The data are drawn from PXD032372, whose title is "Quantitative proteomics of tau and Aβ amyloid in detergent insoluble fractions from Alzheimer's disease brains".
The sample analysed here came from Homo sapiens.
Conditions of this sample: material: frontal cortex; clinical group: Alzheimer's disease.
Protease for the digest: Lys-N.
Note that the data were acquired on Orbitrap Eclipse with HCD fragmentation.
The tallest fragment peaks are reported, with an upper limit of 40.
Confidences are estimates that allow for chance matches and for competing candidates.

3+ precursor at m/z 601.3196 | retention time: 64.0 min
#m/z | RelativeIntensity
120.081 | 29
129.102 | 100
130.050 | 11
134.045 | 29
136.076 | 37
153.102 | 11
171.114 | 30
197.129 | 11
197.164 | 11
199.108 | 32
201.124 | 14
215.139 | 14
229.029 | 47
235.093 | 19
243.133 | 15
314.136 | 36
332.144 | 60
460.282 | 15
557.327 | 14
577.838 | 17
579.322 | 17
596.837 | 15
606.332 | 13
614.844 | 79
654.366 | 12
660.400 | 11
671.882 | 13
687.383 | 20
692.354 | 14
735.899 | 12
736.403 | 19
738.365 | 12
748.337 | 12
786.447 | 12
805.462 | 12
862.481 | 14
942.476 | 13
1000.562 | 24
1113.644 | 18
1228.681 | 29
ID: KTLTGKEIEIDIEPTD (confidence 0.90)
Formula: C78H132N18O30; Precursor error: +0.7 ppm; Bonds covered: 6 of 15; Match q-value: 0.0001; Source protein: Ubiquitin-like protein NEDD8 (NEDD8, Q15843); Residues: 6-21; Order taken from the database: K1-E9, I12-E13
Peak annotations:
134.05,y1+
235.09,y2+
314.14,y3-H2O+
332.14,y3+
557.33,b10++
606.33,b11-NH3++
614.84,b11++
735.90,b13++
736.40,b13++ isotope
1000.56,b9+
1113.64,b10+
1228.68,b11+